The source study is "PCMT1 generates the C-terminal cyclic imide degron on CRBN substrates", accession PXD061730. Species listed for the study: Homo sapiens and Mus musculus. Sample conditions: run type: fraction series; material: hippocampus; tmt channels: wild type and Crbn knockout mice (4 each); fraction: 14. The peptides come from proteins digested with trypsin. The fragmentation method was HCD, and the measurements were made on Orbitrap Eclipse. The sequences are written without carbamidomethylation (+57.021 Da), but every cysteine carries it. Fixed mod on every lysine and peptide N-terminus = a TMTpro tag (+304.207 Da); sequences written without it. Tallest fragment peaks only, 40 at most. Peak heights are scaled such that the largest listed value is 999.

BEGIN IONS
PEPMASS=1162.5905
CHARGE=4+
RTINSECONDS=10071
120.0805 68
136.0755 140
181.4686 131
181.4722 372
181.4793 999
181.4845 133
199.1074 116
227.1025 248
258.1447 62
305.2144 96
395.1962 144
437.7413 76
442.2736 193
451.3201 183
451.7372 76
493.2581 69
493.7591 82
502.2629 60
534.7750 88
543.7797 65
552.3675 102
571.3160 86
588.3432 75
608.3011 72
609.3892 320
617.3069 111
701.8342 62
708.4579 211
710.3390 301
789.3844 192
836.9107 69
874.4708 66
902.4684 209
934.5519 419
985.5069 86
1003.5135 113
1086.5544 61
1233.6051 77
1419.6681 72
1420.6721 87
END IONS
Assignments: {"y(6)": 934.5519, "y(3)": 609.3892, "b(9)(2+)": 710.3390, "PE internal": 227.1025, "y(4)": 708.4579, "b(4)": 902.4684, "b(1)": 442.2736, "b(3)": 789.3844, "y(1)": 451.3201, "b(3)(2+)": 395.1962, "imm. Y": 136.0755, "PE-28 internal": 199.1074, "b(5)": 1003.5135, "b(7)(2+)": 617.3069, "y(2)": 552.3675, "tag ion": 305.2144, "b(9)+i": 1420.6721, "b(2)": 571.3160, "b(5)-18": 985.5069, "b(5)-18(2+)+i": 493.7591, "b(7)": 1233.6051, "b(4)(2+)": 451.7372, "b(9)": 1419.6681, "b(7)-18(2+)": 608.3011, "b(12)-18(2+)": 836.9107, "b(5)-18(2+)": 493.2581, "imm. F": 120.0805, "a(4)": 874.4708, "b(6)-18(2+)": 543.7797, "GTV internal": 258.1447, "b(6)-18": 1086.5544, "b(5)(2+)": 502.2629}
Interpretation: HEW[+31.9898]ITTEEGIGTVGISNFAQEALGDVVYCSLPEVGTK
Estimated probability: 40%
Runners-up: something unlisted (60%)
Observed mass: 4646.333 Da